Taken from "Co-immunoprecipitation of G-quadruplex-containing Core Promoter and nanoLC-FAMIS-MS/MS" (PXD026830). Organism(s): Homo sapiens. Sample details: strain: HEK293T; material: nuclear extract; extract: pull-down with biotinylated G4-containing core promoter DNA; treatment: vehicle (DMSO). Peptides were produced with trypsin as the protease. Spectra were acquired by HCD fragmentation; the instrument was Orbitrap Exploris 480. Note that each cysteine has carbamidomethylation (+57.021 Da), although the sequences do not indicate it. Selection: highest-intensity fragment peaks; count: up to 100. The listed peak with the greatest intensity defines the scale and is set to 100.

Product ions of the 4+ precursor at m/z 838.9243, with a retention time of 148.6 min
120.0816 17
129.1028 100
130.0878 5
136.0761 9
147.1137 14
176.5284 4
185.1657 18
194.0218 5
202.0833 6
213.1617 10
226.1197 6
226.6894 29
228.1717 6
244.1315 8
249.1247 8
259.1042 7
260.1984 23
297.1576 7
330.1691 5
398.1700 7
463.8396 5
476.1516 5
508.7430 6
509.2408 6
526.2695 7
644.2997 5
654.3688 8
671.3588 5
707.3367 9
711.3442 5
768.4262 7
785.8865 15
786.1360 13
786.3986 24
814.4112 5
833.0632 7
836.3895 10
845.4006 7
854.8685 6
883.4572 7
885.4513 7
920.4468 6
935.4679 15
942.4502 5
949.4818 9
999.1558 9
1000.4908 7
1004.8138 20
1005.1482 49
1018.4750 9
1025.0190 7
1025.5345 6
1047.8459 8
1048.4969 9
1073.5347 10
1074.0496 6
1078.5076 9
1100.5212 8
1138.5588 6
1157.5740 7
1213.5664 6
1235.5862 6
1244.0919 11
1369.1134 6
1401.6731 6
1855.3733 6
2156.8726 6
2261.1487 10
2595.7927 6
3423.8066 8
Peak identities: Imm-F = 120.0816 | y1-H2O = 129.1028 | y1-NH3 = 130.0878 | y1 = 147.1137 | a2 = 185.1657 | b2 = 213.1617 | y2 = 260.1984 | int. PNGE = 398.1700 | y6 = 707.3367 | b14 2+ = 785.8865 | b15 2+ = 814.4112 | y7 = 836.3895 | y16-NH3 2+ = 883.4572 | y17 2+ = 935.4679 | y8 = 949.4818 | y27 3+ = 1004.8138 | y27 3+ 13C = 1005.1482 | y19 2+ = 1073.5347 | y10 = 1213.5664 | y22-NH3 2+ = 1235.5862 | y22 2+ = 1244.0919
Call: IVKPNGEKPDEFESGISQALLELEMNSDLK + a sodium ion in place of a proton (+21.982 Da) (site open), 0.40; or other, 0.60
Measured neutral mass: 3351.668 Da